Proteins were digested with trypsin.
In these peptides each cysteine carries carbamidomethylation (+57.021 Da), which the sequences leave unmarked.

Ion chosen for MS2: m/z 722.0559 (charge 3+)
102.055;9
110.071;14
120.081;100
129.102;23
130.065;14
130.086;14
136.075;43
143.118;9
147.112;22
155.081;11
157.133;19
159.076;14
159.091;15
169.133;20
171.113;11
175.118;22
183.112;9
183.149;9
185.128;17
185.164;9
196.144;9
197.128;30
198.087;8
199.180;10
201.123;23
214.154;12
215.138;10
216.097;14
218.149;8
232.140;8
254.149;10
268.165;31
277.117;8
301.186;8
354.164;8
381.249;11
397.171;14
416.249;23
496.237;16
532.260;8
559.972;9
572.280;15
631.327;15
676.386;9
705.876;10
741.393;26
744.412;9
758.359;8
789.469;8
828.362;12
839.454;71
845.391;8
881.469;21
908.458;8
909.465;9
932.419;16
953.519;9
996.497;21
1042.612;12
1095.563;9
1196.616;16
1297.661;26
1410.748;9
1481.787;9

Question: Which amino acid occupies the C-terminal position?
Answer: Arginine, R.

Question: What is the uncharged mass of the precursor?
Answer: By the relation M = (m/z − 1.00728) × 3, M is 2163.146 Da.

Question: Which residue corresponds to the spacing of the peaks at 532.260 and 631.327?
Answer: A residue mass of 99.068, that of valine (V), matches the observed gap of 99.067.

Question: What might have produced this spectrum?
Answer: ASTGGLPVALTTVDHLVNWGR
Estimated confidence: very strong, 99%

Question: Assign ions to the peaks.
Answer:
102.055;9 none
110.071;14 H immonium
120.081;100 none
129.102;23 none
130.065;14 none
130.086;14 none
136.075;43 none
143.118;9 none
147.112;22 none
155.081;11 none
157.133;19 none
159.076;14 b2
159.091;15 W immonium
169.133;20 none
171.113;11 none
175.118;22 y1
183.112;9 none
183.149;9 none
185.128;17 none
185.164;9 none
196.144;9 none
197.128;30 none
198.087;8 int. TGG-H2O
199.180;10 none
201.123;23 none
214.154;12 none
215.138;10 none
216.097;14 int. TGG
218.149;8 none
232.140;8 y2
254.149;10 none
268.165;31 int. GLP
277.117;8 none
301.186;8 none
354.164;8 none
381.249;11 int. LPVA
397.171;14 none
416.249;23 none
496.237;16 none
532.260;8 y4
559.972;9 none
572.280;15 none
631.327;15 y5
676.386;9 none
705.876;10 y12++
741.393;26 y13++
744.412;9 y6
758.359;8 none
789.469;8 none
828.362;12 none
839.454;71 y15++
845.391;8 none
881.469;21 y7
908.458;8 none
909.465;9 none
932.419;16 none
953.519;9 none
996.497;21 y8
1042.612;12 none
1095.563;9 y9
1196.616;16 y10
1297.661;26 y11
1410.748;9 y12
1481.787;9 y13

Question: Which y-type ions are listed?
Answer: y1, y2, y4, y5, y6, y7, y8, y9, y10, y11, y12, y13 and y15.

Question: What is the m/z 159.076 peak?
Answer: The m/z 159.076 peak is b2, meaning the first 2 residues (AS), charge 1+.